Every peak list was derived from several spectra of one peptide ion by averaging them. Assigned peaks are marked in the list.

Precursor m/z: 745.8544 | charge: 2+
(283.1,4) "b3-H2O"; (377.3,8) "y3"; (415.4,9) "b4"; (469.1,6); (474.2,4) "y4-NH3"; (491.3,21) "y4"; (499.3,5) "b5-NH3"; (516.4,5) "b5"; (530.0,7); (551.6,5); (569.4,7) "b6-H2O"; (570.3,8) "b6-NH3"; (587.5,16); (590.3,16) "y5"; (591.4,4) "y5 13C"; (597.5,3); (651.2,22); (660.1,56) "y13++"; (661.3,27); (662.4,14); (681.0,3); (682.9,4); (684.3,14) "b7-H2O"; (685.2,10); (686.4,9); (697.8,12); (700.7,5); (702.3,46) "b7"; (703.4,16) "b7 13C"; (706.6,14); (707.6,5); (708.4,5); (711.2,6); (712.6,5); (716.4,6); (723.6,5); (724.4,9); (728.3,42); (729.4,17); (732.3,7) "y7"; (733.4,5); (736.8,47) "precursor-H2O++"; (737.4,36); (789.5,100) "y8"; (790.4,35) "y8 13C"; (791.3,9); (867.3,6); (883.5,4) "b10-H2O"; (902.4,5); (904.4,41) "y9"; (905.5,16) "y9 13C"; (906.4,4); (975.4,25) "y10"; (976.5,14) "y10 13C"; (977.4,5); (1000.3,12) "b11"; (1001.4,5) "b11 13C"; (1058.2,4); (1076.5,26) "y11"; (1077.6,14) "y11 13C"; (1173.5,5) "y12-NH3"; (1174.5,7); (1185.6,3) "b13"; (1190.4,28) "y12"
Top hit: GDKNTADGAAVNAMR (prob. 0.99)
Bonds covered: 11 of 14 | Taxon: Escherichia coli

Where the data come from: Source organism: Escherichia coli. Method used for fragmentation: CID. MS2 resolution: low (0.5 m/z tolerance).